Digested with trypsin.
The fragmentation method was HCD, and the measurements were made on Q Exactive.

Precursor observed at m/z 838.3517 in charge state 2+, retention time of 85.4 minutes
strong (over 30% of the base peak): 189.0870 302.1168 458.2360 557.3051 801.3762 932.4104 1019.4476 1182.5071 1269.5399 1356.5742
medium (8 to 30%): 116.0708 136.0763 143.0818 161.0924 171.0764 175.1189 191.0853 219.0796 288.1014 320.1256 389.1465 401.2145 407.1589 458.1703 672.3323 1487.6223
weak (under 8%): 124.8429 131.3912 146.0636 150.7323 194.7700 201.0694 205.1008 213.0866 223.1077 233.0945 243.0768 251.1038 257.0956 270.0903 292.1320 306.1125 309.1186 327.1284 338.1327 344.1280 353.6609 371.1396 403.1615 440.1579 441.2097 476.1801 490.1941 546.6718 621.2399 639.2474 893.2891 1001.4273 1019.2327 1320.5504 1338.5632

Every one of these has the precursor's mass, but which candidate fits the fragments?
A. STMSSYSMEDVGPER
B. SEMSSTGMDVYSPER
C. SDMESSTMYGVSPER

STMSSYSMEDVGPER, choice A.

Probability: 99%
Peak labels: 175.12 = y1, 401.21 = y3, 458.24 = y4, 557.31 = y5, 672.33 = y6, 801.38 = y7, 932.41 = y8, 1019.45 = y9, 1182.51 = y10, 1269.54 = y11, 1356.57 = y12, 1487.62 = y13, 189.09 = b2, 320.13 = b3, 407.16 = b4, 441.21 = y4-NH3, 1001.43 = y9-H2O, 1338.56 = y12-H2O, 171.08 = b2-H2O, 302.12 = b3-H2O, 389.15 = b4-H2O, 476.18 = b5-H2O, 639.25 = b6-H2O, 161.09 = a2, 292.13 = a3, 191.09 = int MS-CO, 201.07 = int MS-H2O, 205.10 = int TM-CO, 219.08 = int MS, 223.11 = int SY-CO, 233.09 = int TM, 251.10 = int SY, 288.10 = int MSS-H2O, 306.11 = int MSS, 338.13 = int SSY, 136.08 = Imm-Y